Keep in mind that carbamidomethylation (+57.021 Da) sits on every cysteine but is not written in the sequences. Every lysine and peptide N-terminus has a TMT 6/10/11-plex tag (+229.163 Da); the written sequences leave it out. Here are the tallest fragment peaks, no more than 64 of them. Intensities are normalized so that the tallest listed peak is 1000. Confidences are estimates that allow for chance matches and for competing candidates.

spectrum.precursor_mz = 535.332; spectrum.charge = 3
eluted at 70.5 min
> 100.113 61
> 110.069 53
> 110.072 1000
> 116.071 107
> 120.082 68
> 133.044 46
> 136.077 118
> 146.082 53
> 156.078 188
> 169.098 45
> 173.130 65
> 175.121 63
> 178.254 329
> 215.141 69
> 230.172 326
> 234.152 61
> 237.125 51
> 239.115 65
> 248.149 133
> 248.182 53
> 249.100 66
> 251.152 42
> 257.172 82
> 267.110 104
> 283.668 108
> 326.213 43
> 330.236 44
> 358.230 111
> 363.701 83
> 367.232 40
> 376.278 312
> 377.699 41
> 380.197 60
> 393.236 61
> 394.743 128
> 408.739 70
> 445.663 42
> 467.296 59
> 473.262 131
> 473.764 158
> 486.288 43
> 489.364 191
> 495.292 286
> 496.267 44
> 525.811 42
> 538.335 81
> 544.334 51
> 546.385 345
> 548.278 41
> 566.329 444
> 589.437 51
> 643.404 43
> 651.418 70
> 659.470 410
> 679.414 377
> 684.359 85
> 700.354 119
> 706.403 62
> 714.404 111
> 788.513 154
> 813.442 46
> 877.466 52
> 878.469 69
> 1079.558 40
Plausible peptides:
1. GAHALHELGIK	99%
Molecular formula: C67[13C]8H124N18[15N]2O18; Calculated monoisotopic mass: 1602.9612 Da; Explained intensity: 62%; Bond coverage: 9 of 10; From protein: FAD-dependent pyridine nucleotide-disulphide oxidoreductase (Dhaf_3154, B8G1C4); Location: 155-165; Taxon: Desulfitobacterium hafniense; Observed mass: 1602.974 Da
Assignments: 110.07 H immonium; 566.33 b4; 659.47 y4; 679.41 b5; 546.39 y3; 230.17 tag ion; 376.28 y1; 495.29 b3; 489.36 y2; 788.51 y5; 248.15 b3++; 473.26 b7++; 358.23 b2; 283.67 b4++; 267.11 int HE; 538.34 a4; 408.74 b6++; 651.42 a5; 249.10 int HE-H2O; 239.12 int HE-CO; 380.20 int LHE; 467.30 a3; 330.24 y4++; 251.15 int LH

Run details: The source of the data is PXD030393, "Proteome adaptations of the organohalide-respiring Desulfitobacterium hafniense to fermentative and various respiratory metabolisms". Biological source: Desulfitobacterium hafniense DCB-2. Recorded for this sample: strain: DCB-2; material: cells; extract: OFF-Gel peptide fraction; fraction: 10. Peptides were produced with trypsin as the protease. Which instrument and fragmentation? Orbitrap Fusion Lumos and HCD.